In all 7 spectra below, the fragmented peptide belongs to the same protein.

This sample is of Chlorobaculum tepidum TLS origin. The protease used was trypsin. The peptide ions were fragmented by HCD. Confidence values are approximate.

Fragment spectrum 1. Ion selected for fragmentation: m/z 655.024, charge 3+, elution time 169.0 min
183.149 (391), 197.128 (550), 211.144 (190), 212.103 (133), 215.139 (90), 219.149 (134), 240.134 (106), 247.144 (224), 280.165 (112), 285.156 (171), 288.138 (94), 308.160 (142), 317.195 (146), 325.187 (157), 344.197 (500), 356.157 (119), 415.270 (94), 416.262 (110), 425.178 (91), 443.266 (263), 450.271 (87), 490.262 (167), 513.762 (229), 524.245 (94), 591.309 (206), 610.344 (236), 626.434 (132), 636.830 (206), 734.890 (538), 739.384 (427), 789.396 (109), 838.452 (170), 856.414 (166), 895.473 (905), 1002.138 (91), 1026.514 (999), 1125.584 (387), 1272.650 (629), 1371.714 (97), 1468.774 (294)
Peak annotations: 317.195 y3; 416.262 y4; 610.344 y6; 739.384 y7; 838.452 y8; 895.473 y9; 1026.514 y10; 513.762 y10++; 1125.584 y11; 1272.650 y12; 636.830 y12++; 1371.714 y13; 1468.774 y14; 734.890 y14++; 285.156 b3; 183.149 int PL-CO; 197.128 int PV; 211.144 int PL; 212.103 int NP; 219.149 int VF-CO; 247.144 int VF; 288.138 int VMG; 325.187 int LNP; 344.197 int PVF; 443.266 int PVFV
Candidate: GLNPLPVFVMGVEGHVAAR
Certainty: firm, 99%

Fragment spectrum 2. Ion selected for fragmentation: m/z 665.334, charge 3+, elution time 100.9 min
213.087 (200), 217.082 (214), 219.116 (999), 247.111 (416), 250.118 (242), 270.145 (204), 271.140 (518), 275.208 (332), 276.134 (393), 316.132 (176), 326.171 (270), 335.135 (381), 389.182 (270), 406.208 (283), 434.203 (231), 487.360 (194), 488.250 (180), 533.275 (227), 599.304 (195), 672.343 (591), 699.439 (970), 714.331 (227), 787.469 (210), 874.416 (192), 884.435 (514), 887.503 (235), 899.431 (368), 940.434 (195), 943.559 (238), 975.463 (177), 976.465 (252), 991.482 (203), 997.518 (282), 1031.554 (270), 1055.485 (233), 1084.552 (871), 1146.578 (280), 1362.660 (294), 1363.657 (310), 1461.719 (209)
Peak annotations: 275.208 y2; 487.360 y4; 699.439 y6; 887.503 y8; 1031.554 y10; 1146.578 y11; 1362.660 y13; 1461.719 y14; 271.140 b3; 434.203 b4; 533.275 b5; 406.208 a4; 326.171 int PDI; 335.135 int GNY; 1363.657 y13 M+1
Candidate: VGNYVVSEDGSGMPDIVKK
Certainty: firm, 99%

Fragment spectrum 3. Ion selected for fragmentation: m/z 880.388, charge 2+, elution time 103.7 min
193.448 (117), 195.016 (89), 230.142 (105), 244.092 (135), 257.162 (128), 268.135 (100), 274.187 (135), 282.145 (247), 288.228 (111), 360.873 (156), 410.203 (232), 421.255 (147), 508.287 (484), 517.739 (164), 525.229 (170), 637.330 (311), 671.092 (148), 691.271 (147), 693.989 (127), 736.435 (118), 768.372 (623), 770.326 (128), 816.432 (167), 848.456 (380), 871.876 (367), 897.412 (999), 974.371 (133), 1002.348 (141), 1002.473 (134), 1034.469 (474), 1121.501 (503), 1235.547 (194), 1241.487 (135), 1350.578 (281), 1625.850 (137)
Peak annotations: 274.187 y2; 421.255 y3; 508.287 y4; 637.330 y5; 768.372 y6; 897.412 y7; 1034.469 y8; 517.739 y8++; 1121.501 y9; 1235.547 y10; 1350.578 y11; 282.145 b3; 410.203 b4; 525.229 b5; 257.162 y2-NH3; 871.876 precursor-NH3++; 244.092 int QD
Candidate: [-17.0265]-QGLQDNSHEMESFVR
Certainty: firm, 99%

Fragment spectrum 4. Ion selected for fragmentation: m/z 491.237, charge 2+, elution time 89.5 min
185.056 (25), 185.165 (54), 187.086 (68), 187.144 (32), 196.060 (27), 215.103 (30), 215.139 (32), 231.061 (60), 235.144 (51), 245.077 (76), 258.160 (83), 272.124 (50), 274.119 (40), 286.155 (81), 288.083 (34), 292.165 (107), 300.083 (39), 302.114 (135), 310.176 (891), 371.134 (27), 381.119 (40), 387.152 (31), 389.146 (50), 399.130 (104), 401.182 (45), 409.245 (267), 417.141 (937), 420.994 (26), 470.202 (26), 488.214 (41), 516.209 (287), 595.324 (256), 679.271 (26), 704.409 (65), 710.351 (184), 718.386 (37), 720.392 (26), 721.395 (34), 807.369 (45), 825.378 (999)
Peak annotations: 310.176 y2; 409.245 y3; 595.324 y4; 710.351 y5; 825.378 y6; 272.124 b3; 387.152 b4; 292.165 y2-H2O; 807.369 y6-H2O; 215.103 int VD; 231.061 int DD; 258.160 int WV-CO; 274.119 int DW-CO; 286.155 int WV; 302.114 int DW; 401.182 int DWV; 417.141 int DDW; 516.209 int VDDW
Candidate: GVDDWVYK
Certainty: firm, 99%

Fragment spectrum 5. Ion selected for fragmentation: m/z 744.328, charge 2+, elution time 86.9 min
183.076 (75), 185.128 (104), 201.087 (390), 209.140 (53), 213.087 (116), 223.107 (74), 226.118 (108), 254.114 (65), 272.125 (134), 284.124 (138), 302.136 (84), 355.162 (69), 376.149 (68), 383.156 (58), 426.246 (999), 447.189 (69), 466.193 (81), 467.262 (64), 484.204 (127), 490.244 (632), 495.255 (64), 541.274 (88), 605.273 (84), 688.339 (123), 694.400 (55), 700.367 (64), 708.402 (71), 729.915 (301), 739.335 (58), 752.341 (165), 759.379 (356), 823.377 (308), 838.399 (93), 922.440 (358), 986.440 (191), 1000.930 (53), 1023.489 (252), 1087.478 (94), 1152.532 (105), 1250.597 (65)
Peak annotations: 490.244 y4; 605.273 y5; 752.341 y6; 823.377 y7; 986.440 y8; 201.087 b2; 272.125 b3; 426.246 y4-CH4SO; 541.274 y5-CH4SO; 688.339 y6-CH4SO; 759.379 y7-CH4SO; 922.440 y8-CH4SO; 1023.489 y9-CH4SO; 1152.532 y10-CH4SO; 183.076 b2-H2O; 254.114 b3-H2O; 383.156 b4-H2O; 484.204 b5-H2O; 284.124 int DPA; 302.136 int AET
Candidate: EAAETYAFDPAM[+15.9949]R
Certainty: firm, 99%

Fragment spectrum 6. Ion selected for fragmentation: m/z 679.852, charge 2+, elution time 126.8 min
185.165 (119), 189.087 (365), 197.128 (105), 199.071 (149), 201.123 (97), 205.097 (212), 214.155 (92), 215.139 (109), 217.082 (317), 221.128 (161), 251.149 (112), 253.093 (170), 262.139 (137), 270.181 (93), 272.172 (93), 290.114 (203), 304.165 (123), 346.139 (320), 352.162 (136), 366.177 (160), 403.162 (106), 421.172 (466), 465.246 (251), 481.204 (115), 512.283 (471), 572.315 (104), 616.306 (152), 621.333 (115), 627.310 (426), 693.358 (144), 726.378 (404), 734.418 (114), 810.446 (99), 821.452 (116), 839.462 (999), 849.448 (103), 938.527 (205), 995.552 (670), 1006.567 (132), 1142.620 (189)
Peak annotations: 262.139 y2; 512.283 y4; 627.310 y5; 726.378 y6; 839.462 y7; 938.527 y8; 995.552 y9; 1142.620 y10; 217.082 b2; 421.172 b4; 821.452 y7-H2O; 199.071 b2-H2O; 346.139 b3-H2O; 403.162 b4-H2O; 189.087 a2; 205.097 int FG; 251.149 int HL; 253.093 int DH; 270.181 int GVL; 304.165 int FGV; 352.162 int VDH; 366.177 int DHL; 465.246 int LVDH; 481.204 int DHLD
Candidate: DTFGVLVDHLDK
Certainty: firm, 99%

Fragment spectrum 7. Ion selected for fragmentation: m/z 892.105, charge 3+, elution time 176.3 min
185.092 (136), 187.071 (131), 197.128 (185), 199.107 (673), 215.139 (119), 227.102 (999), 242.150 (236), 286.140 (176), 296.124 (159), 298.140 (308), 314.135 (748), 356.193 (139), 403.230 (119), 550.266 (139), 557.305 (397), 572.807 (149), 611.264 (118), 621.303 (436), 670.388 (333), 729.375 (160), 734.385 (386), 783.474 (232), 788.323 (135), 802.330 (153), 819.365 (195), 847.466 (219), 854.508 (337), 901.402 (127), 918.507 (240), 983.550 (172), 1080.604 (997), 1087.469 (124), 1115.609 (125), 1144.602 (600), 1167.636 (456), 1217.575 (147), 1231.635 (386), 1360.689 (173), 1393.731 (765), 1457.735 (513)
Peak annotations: 403.230 y3; 550.266 y4; 621.303 y5; 734.385 y6; 847.466 y7; 918.507 y8; 1144.602 y10; 572.807 y10++; 1231.635 y11; 1360.689 y12; 1457.735 y13; 729.375 y13++; 242.150 b2; 356.193 b3; 819.365 b7; 1217.575 b11; 557.305 y5-CH4SO; 670.388 y6-CH4SO; 783.474 y7-CH4SO; 854.508 y8-CH4SO; 983.550 y9-CH4SO; 1080.604 y10-CH4SO; 1167.636 y11-CH4SO; 1393.731 y13-CH4SO; 802.330 b7-NH3; 901.402 b8-NH3; 1087.469 b10-NH3; 286.140 int VGE; 296.124 int PES-H2O; 298.140 int PEA; 314.135 int PES; 611.264 int PESPEA
Candidate: LQNEGYNVGELPESPEALLAM[+15.9949]LDR
Certainty: firm, 99%

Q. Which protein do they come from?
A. magnesium chelatase (CT1955, H2VFJ5).

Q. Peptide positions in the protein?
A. VGNYVVSEDGSGMPDIVKK (128-146), GLNPLPVFVMGVEGHVAAR (290-308), LQNEGYNVGELPESPEALLAMLDR (468-491), QGLQDNSHEMESFVR (861-875), DTFGVLVDHLDK (1008-1019), GVDDWVYK (1222-1229), EAAETYAFDPAMR (1230-1242).

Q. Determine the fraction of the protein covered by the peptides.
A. 8%, that is 110 of 1295 residues.